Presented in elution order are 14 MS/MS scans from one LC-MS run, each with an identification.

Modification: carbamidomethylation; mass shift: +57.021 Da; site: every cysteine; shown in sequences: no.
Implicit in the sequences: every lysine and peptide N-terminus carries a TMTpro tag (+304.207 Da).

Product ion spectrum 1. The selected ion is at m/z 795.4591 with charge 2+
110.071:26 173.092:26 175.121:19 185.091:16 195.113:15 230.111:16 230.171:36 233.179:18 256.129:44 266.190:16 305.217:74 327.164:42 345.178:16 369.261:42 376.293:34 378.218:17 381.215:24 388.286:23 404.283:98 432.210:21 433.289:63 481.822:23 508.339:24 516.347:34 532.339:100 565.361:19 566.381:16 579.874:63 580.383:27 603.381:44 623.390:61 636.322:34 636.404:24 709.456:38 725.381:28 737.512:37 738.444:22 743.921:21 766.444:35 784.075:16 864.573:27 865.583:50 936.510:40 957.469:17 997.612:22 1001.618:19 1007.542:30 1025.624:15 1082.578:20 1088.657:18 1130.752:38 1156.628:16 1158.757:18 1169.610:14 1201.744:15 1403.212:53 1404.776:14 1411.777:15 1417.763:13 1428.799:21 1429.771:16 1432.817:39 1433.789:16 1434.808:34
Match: VQAYSTAGGK, probability 0.99
Elemental formula: C58[13C]14H118N14[15N]4O21 | Precursor mass error: -2.1 ppm | From protein: Gap junction alpha-1 protein (GJA1, P17302) | Position in protein: 14-23
Peak assignments: {"y2": 508.339, "y3": 565.361, "y4": 636.404, "b1": 404.283, "b2": 532.339, "b3": 603.381, "b4": 766.444, "b8": 1082.578, "y9-NH3": 1169.610, "b6-H2O": 936.510, "b7-H2O": 1007.542, "a1": 376.293, "a4": 738.444, "TAG internal": 230.111, "whole tag": 305.217}

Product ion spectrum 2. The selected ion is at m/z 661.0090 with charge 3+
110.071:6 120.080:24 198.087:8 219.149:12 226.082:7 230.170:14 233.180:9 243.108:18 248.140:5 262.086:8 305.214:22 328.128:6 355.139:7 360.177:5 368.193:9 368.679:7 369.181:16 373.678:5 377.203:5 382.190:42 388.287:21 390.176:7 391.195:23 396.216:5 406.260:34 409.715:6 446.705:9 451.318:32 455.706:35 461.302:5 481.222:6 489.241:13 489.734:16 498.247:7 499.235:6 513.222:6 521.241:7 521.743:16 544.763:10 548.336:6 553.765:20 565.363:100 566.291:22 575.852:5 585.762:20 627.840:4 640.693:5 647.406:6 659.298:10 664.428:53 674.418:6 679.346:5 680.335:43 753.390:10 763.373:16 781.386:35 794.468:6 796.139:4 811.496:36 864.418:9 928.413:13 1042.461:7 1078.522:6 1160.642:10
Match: TCNTM(ox)NQFVNK, probability 0.99
Elemental formula: C71[13C]14H139N19[15N]4O26S2 | Precursor mass error: -0.1 ppm | From protein: COP9 signalosome complex subunit 6 (COPS6, Q7L5N1) | Position in protein: 298-308
Peak assignments: {"y1": 451.318, "y2": 565.363, "y3": 664.428, "y4": 811.496, "b1": 406.260, "b2": 566.291, "b3": 680.335, "b4": 781.386, "b5": 928.413, "b6": 1042.461, "y2-NH3": 548.336, "y3-NH3": 647.406, "y4-NH3": 794.468, "b4-H2O": 763.373, "b5-CH4SO": 864.418, "a4": 753.390, "NQ internal": 243.108, "M(ox)N internal": 262.086, "NQF internal": 390.176, "NQFV internal": 489.241, "Imm-F": 120.080, "whole tag": 305.214}

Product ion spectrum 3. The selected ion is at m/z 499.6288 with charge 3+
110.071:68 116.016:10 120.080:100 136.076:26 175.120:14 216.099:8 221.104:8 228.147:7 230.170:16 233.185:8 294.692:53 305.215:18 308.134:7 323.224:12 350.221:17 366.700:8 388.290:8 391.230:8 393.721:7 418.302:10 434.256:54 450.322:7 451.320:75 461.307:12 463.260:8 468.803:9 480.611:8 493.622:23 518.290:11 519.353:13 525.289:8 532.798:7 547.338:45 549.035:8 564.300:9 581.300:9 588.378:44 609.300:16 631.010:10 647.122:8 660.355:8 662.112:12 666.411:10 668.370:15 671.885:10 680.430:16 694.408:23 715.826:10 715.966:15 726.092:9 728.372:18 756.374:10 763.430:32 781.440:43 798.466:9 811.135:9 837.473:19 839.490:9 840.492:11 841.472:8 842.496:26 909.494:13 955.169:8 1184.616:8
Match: ELFSQHK, probability 0.99
Elemental formula: C56[13C]14H111N13[15N]4O18 | Precursor mass error: +0.1 ppm | From protein: Schlafen family member 5 (SLFN5, Q08AF3) | Position in protein: 395-401
Peak assignments: {"y1": 451.320, "y2": 588.378, "y2²⁺": 294.692, "b1": 434.256, "b2": 547.338, "b3": 694.408, "b4": 781.440, "b5": 909.494, "y4-NH3²⁺": 393.721, "b4-H2O": 763.430, "a3": 666.411, "precursor-H2O³⁺": 493.622, "SQ internal": 216.099, "Imm-H": 110.071, "Imm-F": 120.080, "whole tag": 305.215}

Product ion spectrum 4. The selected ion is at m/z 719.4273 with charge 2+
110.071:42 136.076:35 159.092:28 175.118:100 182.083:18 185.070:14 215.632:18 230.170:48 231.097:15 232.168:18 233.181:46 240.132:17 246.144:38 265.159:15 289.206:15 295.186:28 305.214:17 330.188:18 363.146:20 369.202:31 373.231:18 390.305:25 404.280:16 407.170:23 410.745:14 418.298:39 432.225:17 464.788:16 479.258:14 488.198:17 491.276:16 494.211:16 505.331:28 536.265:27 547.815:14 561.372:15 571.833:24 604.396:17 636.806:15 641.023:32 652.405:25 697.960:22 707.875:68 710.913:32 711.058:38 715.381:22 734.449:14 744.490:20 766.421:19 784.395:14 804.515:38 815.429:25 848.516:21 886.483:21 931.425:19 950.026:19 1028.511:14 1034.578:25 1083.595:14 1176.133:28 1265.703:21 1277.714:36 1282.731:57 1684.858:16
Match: VVQLLPDGHR, probability 0.90
Elemental formula: C58[13C]7H109N17[15N]2O17 | Precursor mass error: -1.7 ppm | From protein: Paladin (PALD1, Q9ULE6) | Position in protein: 712-721
Peak assignments: {"y1": 175.118, "y3": 369.202, "y9": 1034.578, "b1": 404.280, "b4": 744.490, "precursor-NH3²⁺": 710.913, "Imm-H": 110.071, "whole tag": 305.214}

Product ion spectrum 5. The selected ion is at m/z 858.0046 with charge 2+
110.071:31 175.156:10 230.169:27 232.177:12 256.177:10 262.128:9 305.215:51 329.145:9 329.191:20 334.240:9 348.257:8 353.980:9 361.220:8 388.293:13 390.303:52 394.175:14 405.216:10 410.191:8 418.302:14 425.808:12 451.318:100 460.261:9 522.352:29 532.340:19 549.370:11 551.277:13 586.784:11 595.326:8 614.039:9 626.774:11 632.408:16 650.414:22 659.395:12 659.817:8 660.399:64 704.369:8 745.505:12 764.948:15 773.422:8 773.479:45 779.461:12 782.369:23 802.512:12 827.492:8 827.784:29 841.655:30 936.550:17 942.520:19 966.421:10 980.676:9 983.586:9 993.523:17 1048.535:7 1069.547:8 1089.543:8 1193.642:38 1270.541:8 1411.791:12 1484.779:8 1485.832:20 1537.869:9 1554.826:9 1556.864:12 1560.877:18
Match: INQLYEQAK, probability 0.99
Elemental formula: C65[13C]14H129N15[15N]4O22 | Precursor mass error: +2.1 ppm | From protein: Fermitin family homolog 2 (FERMT2, Q96AC1) | Position in protein: 291-299
Peak assignments: {"y1": 451.318, "y2": 522.352, "y3": 650.414, "y4": 779.461, "y5": 942.520, "b1": 418.302, "b2": 532.340, "b3": 660.399, "b4": 773.479, "b5": 936.550, "b7": 1193.642, "a1": 390.303, "a3": 632.408, "EQA internal": 329.145, "QLY internal": 405.216, "whole tag": 305.215}

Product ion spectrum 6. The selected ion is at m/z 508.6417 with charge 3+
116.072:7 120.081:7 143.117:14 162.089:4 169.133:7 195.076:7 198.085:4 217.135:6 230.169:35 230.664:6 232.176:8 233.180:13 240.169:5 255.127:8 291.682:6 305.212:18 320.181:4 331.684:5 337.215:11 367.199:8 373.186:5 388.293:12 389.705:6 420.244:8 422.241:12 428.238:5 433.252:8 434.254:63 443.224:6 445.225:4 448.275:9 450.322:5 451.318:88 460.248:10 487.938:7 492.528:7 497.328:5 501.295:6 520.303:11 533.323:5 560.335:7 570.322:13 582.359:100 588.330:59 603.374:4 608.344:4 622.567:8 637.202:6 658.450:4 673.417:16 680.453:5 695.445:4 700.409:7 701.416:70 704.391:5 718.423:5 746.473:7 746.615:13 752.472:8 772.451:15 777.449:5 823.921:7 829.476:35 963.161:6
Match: EPGIAGLMK, probability 0.99
Elemental formula: C56[13C]14H120N12[15N]4O18S | Precursor mass error: -0.4 ppm | From protein: Thymocyte nuclear protein 1 (THYN1, Q9P016) | Position in protein: 120-128
Peak assignments: {"y1": 451.318, "y2": 582.359, "y2²⁺": 291.682, "y3": 695.445, "y4": 752.472, "b1": 434.254, "b3": 588.330, "b4": 701.416, "b5": 772.451, "b6": 829.476, "b3-H2O": 570.322, "a3": 560.335, "a4": 673.417, "whole tag": 305.212}

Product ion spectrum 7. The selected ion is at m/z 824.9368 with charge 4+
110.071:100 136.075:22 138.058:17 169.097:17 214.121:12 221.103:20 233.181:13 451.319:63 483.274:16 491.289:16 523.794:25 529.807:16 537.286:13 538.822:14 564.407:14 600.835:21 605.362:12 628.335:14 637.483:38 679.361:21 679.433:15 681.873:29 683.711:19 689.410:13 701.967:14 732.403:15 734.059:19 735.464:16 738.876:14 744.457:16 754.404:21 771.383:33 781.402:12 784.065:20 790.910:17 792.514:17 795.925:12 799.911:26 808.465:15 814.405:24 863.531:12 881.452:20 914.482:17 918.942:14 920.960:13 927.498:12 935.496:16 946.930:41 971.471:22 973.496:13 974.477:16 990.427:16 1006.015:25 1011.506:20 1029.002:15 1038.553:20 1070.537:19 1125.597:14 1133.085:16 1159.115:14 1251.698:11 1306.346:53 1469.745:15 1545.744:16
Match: LVSGM(ox)QHPGSAGGVYETTQHFIDIK, probability 0.90
Elemental formula: C134[13C]14H232N34[15N]4O44S | Precursor mass error: +0.7 ppm | From protein: Protein ERGIC-53 (LMAN1, P49257) | Position in protein: 416-440
Peak assignments: {"y1": 451.319, "y2": 564.407, "y3": 679.433, "y4": 792.514, "y6²⁺": 538.822, "b5": 808.465, "b7²⁺": 537.286, "b14²⁺": 799.911, "b15²⁺": 881.452, "b5-CH4SO": 744.457, "b14-H2O²⁺": 790.910, "Imm-H": 110.071, "Imm-Y": 136.075}

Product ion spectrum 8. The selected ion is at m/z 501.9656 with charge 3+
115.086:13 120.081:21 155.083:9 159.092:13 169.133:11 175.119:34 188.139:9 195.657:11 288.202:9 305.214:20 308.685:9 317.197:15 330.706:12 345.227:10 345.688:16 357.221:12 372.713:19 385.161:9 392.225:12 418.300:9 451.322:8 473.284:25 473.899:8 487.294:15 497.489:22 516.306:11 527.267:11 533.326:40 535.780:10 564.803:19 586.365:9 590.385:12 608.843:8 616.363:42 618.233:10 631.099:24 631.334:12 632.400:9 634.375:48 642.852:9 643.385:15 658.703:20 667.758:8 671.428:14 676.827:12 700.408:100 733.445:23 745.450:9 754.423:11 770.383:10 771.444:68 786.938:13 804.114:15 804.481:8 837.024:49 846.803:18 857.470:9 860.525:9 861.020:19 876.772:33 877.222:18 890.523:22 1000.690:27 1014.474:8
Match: LDTVAGGLQGLR, probability 0.99
Elemental formula: C59[13C]7H115N17[15N]2O20 | Precursor mass error: +0.6 ppm | From protein: EMILIN-1 (EMILIN1, Q9Y6C2) | Position in protein: 737-748
Peak assignments: {"y1": 175.119, "y2": 288.202, "y3": 345.227, "y4": 473.284, "y5": 586.365, "y6": 643.385, "y7": 700.408, "y8": 771.444, "b1": 418.300, "b2": 533.326, "b3": 634.375, "b4": 733.445, "b5": 804.481, "y8-NH3": 754.423, "b3-H2O": 616.363, "whole tag": 305.214}

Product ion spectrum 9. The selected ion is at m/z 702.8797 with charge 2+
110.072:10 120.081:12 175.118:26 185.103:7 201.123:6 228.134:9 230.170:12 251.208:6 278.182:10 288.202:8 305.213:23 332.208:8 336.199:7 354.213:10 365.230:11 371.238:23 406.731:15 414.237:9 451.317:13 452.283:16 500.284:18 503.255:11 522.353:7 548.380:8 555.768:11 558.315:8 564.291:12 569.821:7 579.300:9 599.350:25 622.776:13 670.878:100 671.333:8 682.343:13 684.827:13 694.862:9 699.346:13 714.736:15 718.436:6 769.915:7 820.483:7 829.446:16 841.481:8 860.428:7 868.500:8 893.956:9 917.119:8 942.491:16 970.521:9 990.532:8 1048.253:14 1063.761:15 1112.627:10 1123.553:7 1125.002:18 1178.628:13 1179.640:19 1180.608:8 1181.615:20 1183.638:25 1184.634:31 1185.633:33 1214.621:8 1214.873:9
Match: FFIEEM(ox)IR, probability 0.90
Elemental formula: C59[13C]7H102N12[15N]2O17S | Precursor mass error: +0.3 ppm | From protein: UDP-glucose 4-epimerase (GALE, Q14376) | Position in protein: 162-169
Peak assignments: {"y1": 175.118, "y2": 288.202, "y4": 564.291, "b1": 452.283, "b2": 599.350, "b4": 841.481, "b5": 970.521, "y3-CH4SO": 371.238, "y4-CH4SO": 500.284, "precursor-CH4SO²⁺": 670.878, "Imm-F": 120.081, "whole tag": 305.213}

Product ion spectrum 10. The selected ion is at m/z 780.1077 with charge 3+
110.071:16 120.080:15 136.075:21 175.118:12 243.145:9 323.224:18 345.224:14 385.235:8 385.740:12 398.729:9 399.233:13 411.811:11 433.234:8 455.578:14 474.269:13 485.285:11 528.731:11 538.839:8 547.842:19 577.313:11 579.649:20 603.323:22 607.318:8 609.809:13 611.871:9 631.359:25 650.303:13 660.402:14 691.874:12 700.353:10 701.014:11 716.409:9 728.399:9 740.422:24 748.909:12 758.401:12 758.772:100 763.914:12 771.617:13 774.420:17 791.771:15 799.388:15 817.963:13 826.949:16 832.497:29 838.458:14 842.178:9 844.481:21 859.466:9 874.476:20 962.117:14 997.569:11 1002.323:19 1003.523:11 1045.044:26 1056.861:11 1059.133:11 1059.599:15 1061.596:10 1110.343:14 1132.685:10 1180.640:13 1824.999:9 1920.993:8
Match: LKEDQPWM(ox)VIEGIR, probability 0.90
Elemental formula: C93[13C]14H174N22[15N]4O29S | Precursor mass error: +0.0 ppm | From protein: Fibronectin type III and SPRY domain-containing protein 1 (FSD1, Q9BTV5) | Position in protein: 213-226
Peak assignments: {"y1": 175.118, "y3": 345.224, "y4": 474.269, "y13": 1920.993, "b4²⁺": 547.842, "b5²⁺": 611.871, "b6²⁺": 660.402, "b8²⁺": 826.949, "b11²⁺": 997.569, "b4-H2O²⁺": 538.839, "precursor-NH3³⁺": 774.420}

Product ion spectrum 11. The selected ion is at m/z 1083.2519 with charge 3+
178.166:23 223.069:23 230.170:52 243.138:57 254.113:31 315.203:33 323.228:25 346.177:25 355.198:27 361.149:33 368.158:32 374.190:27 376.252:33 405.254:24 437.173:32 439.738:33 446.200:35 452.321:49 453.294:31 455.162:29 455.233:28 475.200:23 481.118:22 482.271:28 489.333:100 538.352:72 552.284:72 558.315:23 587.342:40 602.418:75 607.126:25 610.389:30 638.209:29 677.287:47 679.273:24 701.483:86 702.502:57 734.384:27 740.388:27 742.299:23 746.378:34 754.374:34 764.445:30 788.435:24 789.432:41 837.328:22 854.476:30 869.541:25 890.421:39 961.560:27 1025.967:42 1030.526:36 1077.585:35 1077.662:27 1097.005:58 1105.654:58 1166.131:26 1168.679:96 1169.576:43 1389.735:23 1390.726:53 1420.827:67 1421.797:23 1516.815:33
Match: ALIVFGAEVDTPNDFGETPTFLASK, probability 0.90
Elemental formula: C137[13C]14H233N29[15N]4O45 | Precursor mass error: +0.9 ppm | From protein: 85/88 kDa calcium-independent phospholipase A2 (PLA2G6, O60733) | Position in protein: 368-392
Peak assignments: {"y2": 538.352, "y5": 869.541, "y8": 1168.679, "b1": 376.252, "b2": 489.333, "b3": 602.418, "b4": 701.483, "b8": 1105.654, "a8": 1077.662, "precursor-NH3³⁺": 1077.585, "PTF internal": 346.177}

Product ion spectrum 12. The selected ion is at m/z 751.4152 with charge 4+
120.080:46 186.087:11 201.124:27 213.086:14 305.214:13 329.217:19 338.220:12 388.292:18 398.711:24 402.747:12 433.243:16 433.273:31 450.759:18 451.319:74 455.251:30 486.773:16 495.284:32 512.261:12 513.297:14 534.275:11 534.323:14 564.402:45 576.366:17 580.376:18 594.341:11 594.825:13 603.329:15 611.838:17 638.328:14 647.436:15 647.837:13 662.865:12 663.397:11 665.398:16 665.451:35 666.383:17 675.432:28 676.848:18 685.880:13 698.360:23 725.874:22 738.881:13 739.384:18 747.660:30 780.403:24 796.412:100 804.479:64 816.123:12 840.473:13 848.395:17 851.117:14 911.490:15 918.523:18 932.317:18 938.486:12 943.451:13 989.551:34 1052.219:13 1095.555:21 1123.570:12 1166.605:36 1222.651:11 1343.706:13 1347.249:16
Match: QTFDLADAQTVLALSECAVTLK, probability 0.90
Elemental formula: C120[13C]14H222N28[15N]4O42S | Precursor mass error: +0.9 ppm | From protein: Exportin-T (XPOT, O43592) | Position in protein: 884-905
Peak assignments: {"y1": 451.319, "y2": 564.402, "y3": 665.451, "y9²⁺": 662.865, "y12²⁺": 804.479, "b1": 433.273, "b2": 534.323, "b4": 796.412, "b7": 1095.555, "b8": 1166.605, "y3-H2O": 647.436, "Imm-F": 120.080, "whole tag": 305.214}

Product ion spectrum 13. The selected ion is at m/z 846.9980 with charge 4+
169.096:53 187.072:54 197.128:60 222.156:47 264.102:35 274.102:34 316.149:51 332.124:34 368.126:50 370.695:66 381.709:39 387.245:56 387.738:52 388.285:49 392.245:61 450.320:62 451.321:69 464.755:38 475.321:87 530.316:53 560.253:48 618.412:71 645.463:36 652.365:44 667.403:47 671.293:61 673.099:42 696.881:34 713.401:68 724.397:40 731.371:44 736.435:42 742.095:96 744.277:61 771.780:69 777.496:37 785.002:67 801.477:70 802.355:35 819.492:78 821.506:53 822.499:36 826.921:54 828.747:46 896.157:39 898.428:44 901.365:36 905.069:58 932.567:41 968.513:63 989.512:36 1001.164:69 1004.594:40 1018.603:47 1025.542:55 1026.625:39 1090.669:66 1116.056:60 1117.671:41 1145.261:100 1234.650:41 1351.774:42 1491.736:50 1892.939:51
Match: SILNSLSGEELETLKVELEQLK, probability 0.90
Elemental formula: C132[13C]21H261N29[15N]6O48 | Precursor mass error: +1.3 ppm | From protein: Protein FAM114A2 (FAM114A2, Q9NRY5) | Position in protein: 266-287
Peak assignments: {"y1": 451.321, "y4": 821.506, "y10²⁺": 905.069, "y13²⁺": 1090.669, "b1": 392.245, "b3": 618.412, "b5": 819.492, "b6": 932.567, "b5-H2O": 801.477}

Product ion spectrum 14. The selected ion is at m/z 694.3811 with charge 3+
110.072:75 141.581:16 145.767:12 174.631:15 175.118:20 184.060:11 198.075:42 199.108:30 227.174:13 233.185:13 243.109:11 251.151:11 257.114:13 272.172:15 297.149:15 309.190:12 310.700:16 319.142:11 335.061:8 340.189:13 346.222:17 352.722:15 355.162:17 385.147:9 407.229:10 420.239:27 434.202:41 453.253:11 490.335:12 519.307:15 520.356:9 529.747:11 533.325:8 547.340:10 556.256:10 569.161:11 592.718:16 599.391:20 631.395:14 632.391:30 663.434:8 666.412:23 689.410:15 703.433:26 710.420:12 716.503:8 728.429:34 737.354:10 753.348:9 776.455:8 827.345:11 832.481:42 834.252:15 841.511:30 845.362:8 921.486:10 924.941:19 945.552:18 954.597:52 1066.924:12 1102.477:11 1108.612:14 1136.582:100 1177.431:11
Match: DVLAEIPEQLLSYMR, probability 0.99
Elemental formula: C87[13C]7H154N20[15N]2O28S | Precursor mass error: +0.7 ppm | From protein: Copine-9 (CPNE9, Q8IYJ1) | Position in protein: 516-530
Peak assignments: {"y1": 175.118, "y4": 556.256, "y9": 1136.582, "b1": 420.239, "b2": 519.307, "b3": 632.391, "b4": 703.433, "b5": 832.481, "b6": 945.552, "PEQ internal": 355.162}

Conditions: The analysed material came from Homo sapiens. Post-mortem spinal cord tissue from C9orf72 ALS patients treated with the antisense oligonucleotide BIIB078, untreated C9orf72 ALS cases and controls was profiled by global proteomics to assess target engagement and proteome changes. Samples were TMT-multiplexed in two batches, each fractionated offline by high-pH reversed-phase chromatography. Sample conditions: run type: fraction series; material: spinal cord tissue; extract: high-pH reversed-phase peptide fraction; fraction: 05. Cleaved with trypsin. Spectra were acquired by HCD fragmentation; the instrument was Orbitrap Astral.